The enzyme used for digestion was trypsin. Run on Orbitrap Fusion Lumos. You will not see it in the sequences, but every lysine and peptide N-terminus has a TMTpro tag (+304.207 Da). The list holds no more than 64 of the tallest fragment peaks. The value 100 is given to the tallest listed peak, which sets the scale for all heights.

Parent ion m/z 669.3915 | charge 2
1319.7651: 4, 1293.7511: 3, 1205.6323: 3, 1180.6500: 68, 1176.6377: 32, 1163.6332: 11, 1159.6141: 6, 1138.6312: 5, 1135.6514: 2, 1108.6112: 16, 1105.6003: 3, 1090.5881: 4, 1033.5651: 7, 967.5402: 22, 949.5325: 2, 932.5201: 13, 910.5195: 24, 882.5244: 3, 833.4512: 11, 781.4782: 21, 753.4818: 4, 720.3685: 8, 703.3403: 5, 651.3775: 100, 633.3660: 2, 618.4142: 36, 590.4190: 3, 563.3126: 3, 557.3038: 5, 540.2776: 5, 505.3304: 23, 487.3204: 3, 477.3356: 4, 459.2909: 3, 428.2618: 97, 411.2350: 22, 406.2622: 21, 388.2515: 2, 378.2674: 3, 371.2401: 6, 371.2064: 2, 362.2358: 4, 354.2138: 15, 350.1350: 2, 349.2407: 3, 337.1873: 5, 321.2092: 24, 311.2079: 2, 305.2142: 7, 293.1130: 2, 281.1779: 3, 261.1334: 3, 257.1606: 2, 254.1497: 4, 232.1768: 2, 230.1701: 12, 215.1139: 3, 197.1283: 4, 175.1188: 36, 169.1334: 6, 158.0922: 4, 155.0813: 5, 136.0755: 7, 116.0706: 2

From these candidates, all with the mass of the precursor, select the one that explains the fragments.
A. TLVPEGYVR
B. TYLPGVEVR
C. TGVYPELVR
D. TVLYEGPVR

(D)
b and y ions with a match: 5 for A, 3 for B, 3 for C and 13 for D.

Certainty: very strong, 99%
Assigned peaks:
175.1188 → y1
371.2401 → y3
428.2618 → y4
557.3038 → y5
720.3685 → y6
833.4512 → y7
932.5201 → y8
406.2622 → b1
505.3304 → b2
618.4142 → b3
781.4782 → b4
910.5195 → b5
967.5402 → b6
158.0922 → y1-NH3
257.1606 → y2-NH3
354.2138 → y3-NH3
411.2350 → y4-NH3
540.2776 → y5-NH3
703.3403 → y6-NH3
487.3204 → b2-H2O
949.5325 → b6-H2O
378.2674 → a1
477.3356 → a2
590.4190 → a3
753.4818 → a4
882.5244 → a5
155.0813 → internal GP
169.1334 → internal PV-CO
197.1283 → internal PV
254.1497 → internal GPV
293.1130 → internal YE
350.1350 → internal YEG
136.0755 → immonium Y
305.2142 → tag ion